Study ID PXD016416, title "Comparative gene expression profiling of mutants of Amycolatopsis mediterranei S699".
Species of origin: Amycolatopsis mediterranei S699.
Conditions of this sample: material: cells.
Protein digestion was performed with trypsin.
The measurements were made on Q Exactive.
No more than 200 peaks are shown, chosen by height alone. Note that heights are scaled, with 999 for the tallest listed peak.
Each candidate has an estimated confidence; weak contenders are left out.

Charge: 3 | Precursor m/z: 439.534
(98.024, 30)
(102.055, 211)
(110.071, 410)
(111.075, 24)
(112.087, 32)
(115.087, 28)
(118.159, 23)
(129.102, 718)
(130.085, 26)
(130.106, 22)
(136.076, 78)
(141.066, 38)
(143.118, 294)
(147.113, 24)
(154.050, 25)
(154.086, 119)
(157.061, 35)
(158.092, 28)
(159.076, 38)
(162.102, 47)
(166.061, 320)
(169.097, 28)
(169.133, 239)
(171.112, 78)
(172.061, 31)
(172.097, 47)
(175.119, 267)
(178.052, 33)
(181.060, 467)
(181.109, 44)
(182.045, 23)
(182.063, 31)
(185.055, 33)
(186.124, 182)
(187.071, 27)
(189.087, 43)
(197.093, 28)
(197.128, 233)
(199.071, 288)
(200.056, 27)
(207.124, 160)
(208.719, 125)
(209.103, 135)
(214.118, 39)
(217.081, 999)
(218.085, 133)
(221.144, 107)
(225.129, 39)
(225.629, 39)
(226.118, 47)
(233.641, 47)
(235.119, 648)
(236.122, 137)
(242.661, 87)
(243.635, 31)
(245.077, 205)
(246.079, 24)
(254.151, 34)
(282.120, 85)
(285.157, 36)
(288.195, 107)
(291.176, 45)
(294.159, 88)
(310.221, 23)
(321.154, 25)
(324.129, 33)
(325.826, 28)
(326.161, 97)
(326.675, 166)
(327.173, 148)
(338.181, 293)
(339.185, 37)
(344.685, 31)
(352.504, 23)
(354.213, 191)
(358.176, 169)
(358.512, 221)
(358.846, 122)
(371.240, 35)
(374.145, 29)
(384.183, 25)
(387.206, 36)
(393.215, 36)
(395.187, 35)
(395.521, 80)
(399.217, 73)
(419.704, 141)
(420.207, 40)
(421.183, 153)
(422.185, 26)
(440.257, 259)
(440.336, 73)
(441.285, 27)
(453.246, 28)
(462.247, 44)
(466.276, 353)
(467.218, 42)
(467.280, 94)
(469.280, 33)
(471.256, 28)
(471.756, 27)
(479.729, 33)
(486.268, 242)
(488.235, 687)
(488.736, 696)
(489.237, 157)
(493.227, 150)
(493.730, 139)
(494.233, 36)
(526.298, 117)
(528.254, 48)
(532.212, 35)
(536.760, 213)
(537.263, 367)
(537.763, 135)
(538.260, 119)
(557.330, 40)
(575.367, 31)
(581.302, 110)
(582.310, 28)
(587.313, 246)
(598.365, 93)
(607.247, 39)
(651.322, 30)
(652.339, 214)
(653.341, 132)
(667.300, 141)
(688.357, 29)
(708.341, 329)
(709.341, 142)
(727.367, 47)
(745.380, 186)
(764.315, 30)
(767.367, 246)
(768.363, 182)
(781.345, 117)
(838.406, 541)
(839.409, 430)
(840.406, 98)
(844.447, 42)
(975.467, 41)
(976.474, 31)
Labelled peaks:
imm E	102.055
imm H	110.071
imm H 13C	111.075
imm R-NH3	112.087
imm Y	136.076
y1-NH3	158.092
y1	175.119
a2	217.081
a2 13C	218.085
y3-NH3 2+	225.129
y3 2+	233.641
b2	245.077
b2 13C	246.079
y2-NH3	321.154
b6-H2O 2+	324.129
y8 3+	325.826
y5 2+	326.675
y2	338.181
y2 13C	339.185
y9 3+	358.176
y9 3+ 13C	358.512
y9 3+ 13C2	358.846
y6 2+	384.183
y7 2+	419.704
y7 2+ 13C	420.207
internal PHAD	421.183
internal PHAD 13C	422.185
y3	466.276
y3 13C	467.280
y8-NH3 2+	479.729
y8 2+	488.235
y8 2+ 13C	488.736
y8 2+ 13C2	489.237
y9-NH3 2+	528.254
b5-H2O	532.212
y9 2+	536.760
y4	581.302
y4 13C	582.310
internal PHADAD	607.247
y5	652.339
y5 13C	653.341
y6	767.367
y6 13C	768.363
y7	838.406
y7 13C	839.409
y7 13C2	840.406
y8	975.467
y8 13C	976.474
Top hit: DEPHADADKYR
Probability: 0.99
Could also be: -
Mods: none
Backbone bonds with an ion: 9 of 10
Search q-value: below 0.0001
Source protein: Proteasome component (RAM_24920, A0A9R0NZG7)
Location: 229-239
Observed mass: 1315.580 Da